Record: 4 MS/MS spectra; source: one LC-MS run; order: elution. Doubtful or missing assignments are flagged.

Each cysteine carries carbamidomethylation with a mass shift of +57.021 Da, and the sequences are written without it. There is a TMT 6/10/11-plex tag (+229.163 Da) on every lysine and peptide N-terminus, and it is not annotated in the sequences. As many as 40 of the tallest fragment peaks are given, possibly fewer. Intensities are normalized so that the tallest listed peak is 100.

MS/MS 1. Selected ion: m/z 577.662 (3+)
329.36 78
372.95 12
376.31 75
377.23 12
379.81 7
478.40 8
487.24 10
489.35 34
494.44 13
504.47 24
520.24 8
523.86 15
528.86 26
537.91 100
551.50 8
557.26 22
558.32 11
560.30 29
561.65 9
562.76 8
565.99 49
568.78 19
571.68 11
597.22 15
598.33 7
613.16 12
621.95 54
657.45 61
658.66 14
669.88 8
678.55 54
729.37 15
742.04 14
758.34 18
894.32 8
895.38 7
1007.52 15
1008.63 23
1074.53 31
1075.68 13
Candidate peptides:
- VTGDGVNDSPALK (99%)
PTMs: only the fixed ones
Calculated monoisotopic mass: 1729.9616 Da
Neutral mass: 1729.964 Da
Residues the ladder does not order: V1-V6, N7-D8
Assigned peaks:
376.31: y1 +K
489.35: y2 +L
560.30: y3 +A
657.45: y4 +P
372.95: y5++ +S
758.34: b6
379.81: b6++
494.44: b8++ +ND
1074.53: b9 +S
537.91: b9++
621.95: b11++ +PA
678.55: b12++ +L
478.40: y7-H2O++
528.86: b9-H2O++
329.36: b1 or y4++
487.24: b3 or y7++
571.68: prec-H2O+++
377.23: y1 isotope
1075.68: b9 isotope

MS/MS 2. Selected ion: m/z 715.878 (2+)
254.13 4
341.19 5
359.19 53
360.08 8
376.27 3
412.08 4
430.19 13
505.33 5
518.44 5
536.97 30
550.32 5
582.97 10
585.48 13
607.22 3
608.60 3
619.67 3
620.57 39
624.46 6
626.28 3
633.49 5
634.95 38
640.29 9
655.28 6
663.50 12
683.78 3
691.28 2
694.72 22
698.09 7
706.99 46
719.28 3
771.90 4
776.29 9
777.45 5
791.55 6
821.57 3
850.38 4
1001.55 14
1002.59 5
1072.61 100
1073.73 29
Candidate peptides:
- FQDVGPQAPVGS (99%)
PTMs: only the fixed ones
Calculated monoisotopic mass: 1429.7404 Da
Neutral mass: 1429.741 Da
Residues the ladder does not order: F1-Q2, D3-V4, P6-Q7, P9-S12
Assigned peaks:
359.19: y4
430.19: y5 +A
655.28: y7 +PQ
505.33: b2 +FQ
719.28: b4 +DV
776.29: b5 +G
1001.55: b7 +PQ
1072.61: b8 +A
341.19: y4-H2O
706.99: prec-H2O++
360.08: y4 isotope
777.45: b5 isotope
1002.59: b7 isotope
1073.73: b8 isotope

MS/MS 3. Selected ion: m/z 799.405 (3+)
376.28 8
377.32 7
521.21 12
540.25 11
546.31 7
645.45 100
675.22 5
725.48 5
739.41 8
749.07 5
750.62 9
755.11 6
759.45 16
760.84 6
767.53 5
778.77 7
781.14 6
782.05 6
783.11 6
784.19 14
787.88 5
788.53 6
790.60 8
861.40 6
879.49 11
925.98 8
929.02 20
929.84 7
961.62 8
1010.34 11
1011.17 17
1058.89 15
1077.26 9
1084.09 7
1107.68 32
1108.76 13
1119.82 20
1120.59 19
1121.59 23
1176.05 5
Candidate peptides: unassigned
Neutral mass: 2395.193 Da

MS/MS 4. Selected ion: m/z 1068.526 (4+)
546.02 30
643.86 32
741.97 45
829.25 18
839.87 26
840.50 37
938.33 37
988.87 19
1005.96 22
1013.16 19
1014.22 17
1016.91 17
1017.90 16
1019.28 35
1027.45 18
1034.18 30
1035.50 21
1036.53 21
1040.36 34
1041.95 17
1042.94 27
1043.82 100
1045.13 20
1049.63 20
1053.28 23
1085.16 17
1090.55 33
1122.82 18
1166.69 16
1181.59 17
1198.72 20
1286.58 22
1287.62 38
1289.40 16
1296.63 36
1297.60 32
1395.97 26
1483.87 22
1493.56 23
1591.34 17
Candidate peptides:
- CSTSETSGFENQVNEQSAPLPVPVPVPVPSYGGEEPVR via the M+1 peak (60%)
- another sequence or form (40%)
Neutral mass: 4270.075 Da (M+1 peak)
Assigned peaks:
1090.55: y10
546.02: y10++
1286.58: y12 +PV
643.86: y12++
741.97: y14++ +PV
839.87: y16++ +PV
938.33: y18++ +PV
1042.94: y20++ +PL
1198.72: b20++
1296.63: b22++ +PV
1034.18: y20-H2O++
1483.87: b26-H2O++
1287.62: b22-H2O++ or a10

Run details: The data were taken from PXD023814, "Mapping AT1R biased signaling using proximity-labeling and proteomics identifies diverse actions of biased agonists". The sample material stems from Homo sapiens. The study maps proteins near the angiotensin II type 1 receptor (AT1R) after stimulation with six ligands of different bias (full agonist, partial agonist, G protein-biased and beta-arrestin-biased agonists) at 90 s, 10 min and 60 min, using APEX peroxidase proximity labeling in receptor-overexpressing cells. Biotinylated proteins were enriched and quantified by multiplexed TMT proteomics, with four independent experiments per time point. Sample details: material: cells (streptavidin-enriched proximity-labeled proteins); genotype: doxycycline-inducible AT1R-APEX overexpression; extract: biotin-streptavidin enrichment; method: TMT multiplexed labeling, Orbitrap. Digestion: trypsin. The spectra were recorded with CID fragmentation. Fragment m/z values are accurate only to about 0.5.